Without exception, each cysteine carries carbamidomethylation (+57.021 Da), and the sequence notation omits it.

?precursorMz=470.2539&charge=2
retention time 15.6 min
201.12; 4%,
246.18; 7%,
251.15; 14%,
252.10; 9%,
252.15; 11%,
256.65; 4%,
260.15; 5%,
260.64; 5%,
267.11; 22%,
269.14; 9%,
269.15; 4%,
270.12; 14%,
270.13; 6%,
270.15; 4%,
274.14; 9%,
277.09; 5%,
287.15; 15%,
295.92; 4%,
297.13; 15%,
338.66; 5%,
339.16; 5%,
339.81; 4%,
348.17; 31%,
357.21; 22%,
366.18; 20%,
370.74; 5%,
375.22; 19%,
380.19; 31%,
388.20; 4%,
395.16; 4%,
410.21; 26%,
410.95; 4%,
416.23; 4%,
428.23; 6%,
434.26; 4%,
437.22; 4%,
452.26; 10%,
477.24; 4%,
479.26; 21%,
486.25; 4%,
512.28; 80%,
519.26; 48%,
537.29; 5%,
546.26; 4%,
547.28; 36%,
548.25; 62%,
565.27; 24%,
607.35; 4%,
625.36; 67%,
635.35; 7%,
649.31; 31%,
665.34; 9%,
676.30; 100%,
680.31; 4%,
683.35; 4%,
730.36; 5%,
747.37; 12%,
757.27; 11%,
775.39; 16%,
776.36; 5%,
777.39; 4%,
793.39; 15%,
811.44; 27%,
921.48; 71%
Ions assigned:
y2	246.18
internal LH	251.15
internal HE	267.11
b4-H2O^2	274.14
a2	287.15
b2-H2O	297.13
b5-H2O^2	338.66
internal HEV-H2O	348.17
y3-H2O	357.21
internal HEV	366.18
y3	375.22
internal LHE	380.19
b3-H2O	410.21
b3	428.23
y4	512.28
a4	537.29
b4-H2O	547.28
b4-NH3	548.25
b4	565.27
y5-H2O	607.35
y5	625.36
b5-H2O	676.30
b6-H2O	775.39
b6-NH3	776.36
b6	793.39
y6	811.44
Plausible peptides:
- QWLHEVK: 99%
PTMs: none | Molecular formula: C44H66N12O11 | Calculated monoisotopic mass: 938.4974 Da | Explained intensity: 65% | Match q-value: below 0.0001 | Source protein: Aspartate aminotransferase, mitochondrial (GOT2, P12344) | Location: 339-345 | Species: Bos taurus | Residues the ladder does not order: none

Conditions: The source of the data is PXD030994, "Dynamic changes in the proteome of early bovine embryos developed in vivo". Organism: Bos taurus. Embryo pools lysed, reduced, alkylated and Trypsin/LysC digested with PreOmics iST kit; one embryo-equivalent (~300 ng) on Aurora C18 nanoLC column, 120 min gradient, timsTOF Pro DDA-PASEF; spectral counting quantification. Proteins were subjected to digestion with trypsin. The spectra were recorded on timsTOF Pro.